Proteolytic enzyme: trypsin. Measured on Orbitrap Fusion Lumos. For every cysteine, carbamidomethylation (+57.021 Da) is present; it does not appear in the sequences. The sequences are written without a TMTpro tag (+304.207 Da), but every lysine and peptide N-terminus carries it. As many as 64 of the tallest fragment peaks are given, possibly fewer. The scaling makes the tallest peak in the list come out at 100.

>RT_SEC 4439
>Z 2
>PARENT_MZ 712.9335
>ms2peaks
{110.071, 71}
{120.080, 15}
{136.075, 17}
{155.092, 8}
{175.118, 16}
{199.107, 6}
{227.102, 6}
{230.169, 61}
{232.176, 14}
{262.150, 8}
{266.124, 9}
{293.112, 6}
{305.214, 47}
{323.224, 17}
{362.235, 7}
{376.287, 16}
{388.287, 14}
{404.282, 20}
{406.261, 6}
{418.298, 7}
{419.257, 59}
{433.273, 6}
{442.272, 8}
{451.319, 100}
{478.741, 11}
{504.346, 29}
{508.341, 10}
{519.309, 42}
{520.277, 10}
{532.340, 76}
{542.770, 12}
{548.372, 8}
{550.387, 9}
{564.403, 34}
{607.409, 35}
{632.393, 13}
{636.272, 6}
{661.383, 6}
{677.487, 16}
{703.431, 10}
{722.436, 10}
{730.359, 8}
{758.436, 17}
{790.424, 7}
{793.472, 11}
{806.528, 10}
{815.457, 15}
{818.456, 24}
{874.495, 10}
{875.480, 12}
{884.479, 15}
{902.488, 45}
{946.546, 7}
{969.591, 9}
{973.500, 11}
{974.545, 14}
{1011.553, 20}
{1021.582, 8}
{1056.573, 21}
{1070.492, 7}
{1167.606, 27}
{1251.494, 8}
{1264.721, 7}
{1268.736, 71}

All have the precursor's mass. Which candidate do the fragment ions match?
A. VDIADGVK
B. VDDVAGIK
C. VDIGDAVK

A. Totals of matched b and y ions: 13 for A, 6 for B and 9 for C.

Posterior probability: 99%
Peak labels: 451.319 y1; 550.387 y2; 607.409 y3; 722.436 y4; 793.472 y5; 1021.582 y7; 404.282 b1; 519.309 b2; 632.393 b3; 703.431 b4; 818.456 b5; 875.480 b6; 974.545 b7; 376.287 a1; 946.546 a7; 305.214 intact tag
Probable second peptide in the scan: NIPEGSHQYELLK, charge 3, m/z 712.74; its peaks: 532.340 b2; 564.403 y2; 677.487 y3; 758.436 b4; 806.528 y4; 815.457 b5; 902.488 b6; 969.591 y5; 1167.606 b8